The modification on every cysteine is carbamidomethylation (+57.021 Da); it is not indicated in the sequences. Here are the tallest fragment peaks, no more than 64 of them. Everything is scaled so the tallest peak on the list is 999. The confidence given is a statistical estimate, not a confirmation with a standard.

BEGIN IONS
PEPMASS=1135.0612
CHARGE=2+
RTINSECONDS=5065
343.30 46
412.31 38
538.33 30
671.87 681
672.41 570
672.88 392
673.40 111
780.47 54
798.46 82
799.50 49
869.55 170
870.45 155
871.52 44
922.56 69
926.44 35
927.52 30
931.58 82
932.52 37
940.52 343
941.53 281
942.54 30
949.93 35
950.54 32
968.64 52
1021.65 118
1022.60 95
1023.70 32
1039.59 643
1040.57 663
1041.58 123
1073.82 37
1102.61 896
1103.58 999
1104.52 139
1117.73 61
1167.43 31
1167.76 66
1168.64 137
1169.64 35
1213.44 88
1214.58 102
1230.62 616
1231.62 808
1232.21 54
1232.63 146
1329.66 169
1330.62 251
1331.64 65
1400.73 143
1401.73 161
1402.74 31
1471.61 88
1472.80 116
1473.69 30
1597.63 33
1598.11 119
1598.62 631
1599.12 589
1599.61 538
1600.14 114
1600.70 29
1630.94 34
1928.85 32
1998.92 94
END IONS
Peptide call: AALAALESAAAVQPSTEETDAPR, probability 0.90
PTMs: none
Error: -6.8 ppm
Matched intensity: 29%
Backbone bonds with an ion: 6 of 22
Measured neutral mass: 2268.108 Da
Stretches of unproven order: A1-A9, P14-D20, A21-R23
Peak annotations:
* 343.30 = y3
* 780.47 = b9-H2O
* 798.46 = b9
* 869.55 = b10
* 922.56 = b11-H2O
* 940.52 = b11
* 1021.65 = b12-H2O
* 1022.60 = b12-H2O isotope
* 1039.59 = b12
* 1102.61 = y10
* 1167.76 = b13
* 1230.62 = y11
* 1329.66 = y12
* 1400.73 = y13
* 1471.61 = y14

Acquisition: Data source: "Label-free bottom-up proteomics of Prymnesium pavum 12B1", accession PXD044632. Species of origin: Prymnesium parvum. Experimental condition: strain: 12B1; material: lyophilized cell pellet; extract: tryptic peptides (urea/SDS lysate). The proteins were cleaved with trypsin. Fragment spectra were generated by CID and measured on Orbitrap Fusion. Low-resolution MS/MS; allow 0.5 m/z on fragment masses.